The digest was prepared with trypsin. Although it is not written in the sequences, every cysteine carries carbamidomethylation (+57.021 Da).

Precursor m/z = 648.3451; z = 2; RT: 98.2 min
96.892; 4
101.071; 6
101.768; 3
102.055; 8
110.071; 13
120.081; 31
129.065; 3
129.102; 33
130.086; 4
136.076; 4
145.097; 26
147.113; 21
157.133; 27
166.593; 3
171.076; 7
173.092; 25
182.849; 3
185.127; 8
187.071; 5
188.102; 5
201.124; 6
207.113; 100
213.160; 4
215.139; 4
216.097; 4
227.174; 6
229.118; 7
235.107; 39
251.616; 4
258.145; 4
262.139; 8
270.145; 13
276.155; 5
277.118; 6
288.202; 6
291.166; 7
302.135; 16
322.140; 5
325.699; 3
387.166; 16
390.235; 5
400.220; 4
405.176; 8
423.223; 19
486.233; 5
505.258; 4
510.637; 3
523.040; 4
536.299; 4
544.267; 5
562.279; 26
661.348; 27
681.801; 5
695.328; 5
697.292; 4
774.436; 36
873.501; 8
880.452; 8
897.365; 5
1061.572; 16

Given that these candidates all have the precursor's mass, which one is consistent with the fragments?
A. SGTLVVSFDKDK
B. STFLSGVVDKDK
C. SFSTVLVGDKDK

Answer: C

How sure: 0.99
Fragment ions:
- 120.08: imm. F
- 129.10: y1-H2O
- 130.09: y1-NH3
- 147.11: y1
- 201.12: int(TV)
- 207.11: a2
- 213.16: int(VL)
- 235.11: b2
- 262.14: y2
- 322.14: b3
- 390.24: y3
- 400.22: int(VGDK)
- 405.18: b4-H2O
- 505.26: y4
- 544.27: y5-H2O
- 562.28: y5
- 661.35: y6
- 774.44: y7
- 873.50: y8
- 1061.57: y10